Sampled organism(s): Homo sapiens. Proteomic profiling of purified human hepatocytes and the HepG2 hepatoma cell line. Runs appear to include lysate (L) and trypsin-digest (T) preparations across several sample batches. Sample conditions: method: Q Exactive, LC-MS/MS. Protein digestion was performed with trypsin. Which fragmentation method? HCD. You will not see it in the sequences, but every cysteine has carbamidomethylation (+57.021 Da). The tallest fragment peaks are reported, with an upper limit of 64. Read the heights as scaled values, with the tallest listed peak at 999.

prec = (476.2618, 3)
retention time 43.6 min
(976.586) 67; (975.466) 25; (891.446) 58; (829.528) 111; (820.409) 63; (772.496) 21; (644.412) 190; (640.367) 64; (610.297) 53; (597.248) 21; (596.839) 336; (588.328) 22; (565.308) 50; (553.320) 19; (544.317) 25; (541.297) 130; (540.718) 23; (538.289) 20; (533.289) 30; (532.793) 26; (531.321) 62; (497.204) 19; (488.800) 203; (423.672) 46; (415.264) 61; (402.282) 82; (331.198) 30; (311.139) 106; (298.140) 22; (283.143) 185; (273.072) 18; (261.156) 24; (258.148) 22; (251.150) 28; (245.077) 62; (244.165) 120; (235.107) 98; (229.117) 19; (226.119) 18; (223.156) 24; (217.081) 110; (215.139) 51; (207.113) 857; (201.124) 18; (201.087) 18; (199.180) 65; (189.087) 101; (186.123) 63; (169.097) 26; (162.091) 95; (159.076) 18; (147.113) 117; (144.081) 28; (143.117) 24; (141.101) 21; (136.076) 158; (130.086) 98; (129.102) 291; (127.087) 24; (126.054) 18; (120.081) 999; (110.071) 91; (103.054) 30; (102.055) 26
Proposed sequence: SFSEFGKLERVK (high)
Mass error: +1.4 ppm; Intensity explained: 67%; Source protein: Heterogeneous nuclear ribonucleoprotein R (HNRNPR, O43390); Protein positions: 360-371; Observed mass: 1425.764 Da
Assignments:
ion	m/z
y1	147.113
y3	402.282
y4	531.321
y5	644.412
y6	772.496
y7	829.528
y7++	415.264
y8	976.586
y8++	488.800
y9++	553.320
y10++	596.839
b2	235.107
y1-H2O	129.102
y1-NH3	130.086
y9-H2O++	544.317
y10-NH3++	588.328
a2	207.113
int. GK	186.123
int. SE-CO	189.087
int. SE	217.081
immonium E	102.055
immonium F	120.081